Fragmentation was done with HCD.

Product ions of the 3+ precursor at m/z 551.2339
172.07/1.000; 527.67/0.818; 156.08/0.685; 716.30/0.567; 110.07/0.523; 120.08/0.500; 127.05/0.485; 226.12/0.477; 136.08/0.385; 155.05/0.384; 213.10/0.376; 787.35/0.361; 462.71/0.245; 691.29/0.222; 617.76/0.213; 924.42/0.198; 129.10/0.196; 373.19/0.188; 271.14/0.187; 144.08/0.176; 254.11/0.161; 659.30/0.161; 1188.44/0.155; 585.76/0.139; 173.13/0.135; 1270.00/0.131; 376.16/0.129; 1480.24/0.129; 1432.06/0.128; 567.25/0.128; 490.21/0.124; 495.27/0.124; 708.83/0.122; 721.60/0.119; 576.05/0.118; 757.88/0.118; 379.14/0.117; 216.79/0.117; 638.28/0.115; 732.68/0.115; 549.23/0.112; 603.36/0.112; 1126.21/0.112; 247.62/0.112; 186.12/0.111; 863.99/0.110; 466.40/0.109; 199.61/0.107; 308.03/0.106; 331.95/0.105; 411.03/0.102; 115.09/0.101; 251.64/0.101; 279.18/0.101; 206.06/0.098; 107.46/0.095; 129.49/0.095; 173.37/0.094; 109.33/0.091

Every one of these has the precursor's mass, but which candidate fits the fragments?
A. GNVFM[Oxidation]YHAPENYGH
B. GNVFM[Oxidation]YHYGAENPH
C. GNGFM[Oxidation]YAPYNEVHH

A fits best. The counts of b and y ions that match are 11 for A, 8 for B and 3 for C.

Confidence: 0.99
Explained peaks: 110.07: immonium H, 120.08: immonium F, 136.08: immonium Y, 144.08: a2, 155.05: b2-NH3, 156.08: y1, 172.07: b2, 213.10: y2, 254.11: b3-NH3, 271.14: b3, 376.16: y3, 462.71: y8++, 490.21: y4, 585.76: y10-CH4SO++, 617.76: y10++, 691.29: y11++, 716.30: y6, 787.35: y7